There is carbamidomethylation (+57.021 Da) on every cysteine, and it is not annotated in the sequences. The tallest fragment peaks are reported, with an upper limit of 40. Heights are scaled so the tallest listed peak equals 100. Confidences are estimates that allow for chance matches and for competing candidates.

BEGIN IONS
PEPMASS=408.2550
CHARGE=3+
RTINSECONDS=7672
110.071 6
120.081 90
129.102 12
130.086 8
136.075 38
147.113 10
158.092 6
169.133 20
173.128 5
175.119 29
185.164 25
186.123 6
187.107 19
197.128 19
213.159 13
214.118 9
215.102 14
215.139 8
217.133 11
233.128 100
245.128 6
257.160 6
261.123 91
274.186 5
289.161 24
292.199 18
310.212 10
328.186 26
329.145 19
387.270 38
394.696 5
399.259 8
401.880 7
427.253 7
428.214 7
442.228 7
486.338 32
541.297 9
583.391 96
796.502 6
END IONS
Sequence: LVDVNVPVIVR
Confidence in the match: secure
Error: -1.1 ppm | Intensity explained: 41% | Cleavages seen: 9 of 10 | Order not fixed by the main ion series: L1-V2
Annotated peaks: {"158.09": "y1-NH3", "175.12": "y1", "185.16": "a2", "213.16": "b2", "257.16": "y2-NH3", "274.19": "y2", "292.20": "y5^2+", "310.21": "int PVI", "328.19": "b3", "329.15": "int DVN", "387.27": "y3", "399.26": "a4", "427.25": "b4", "428.21": "int VDVN", "486.34": "y4", "541.30": "b5", "583.39": "y5", "796.50": "y7"}

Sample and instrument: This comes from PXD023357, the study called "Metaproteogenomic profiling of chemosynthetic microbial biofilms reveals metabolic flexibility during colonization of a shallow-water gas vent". Protein digestion was performed with trypsin.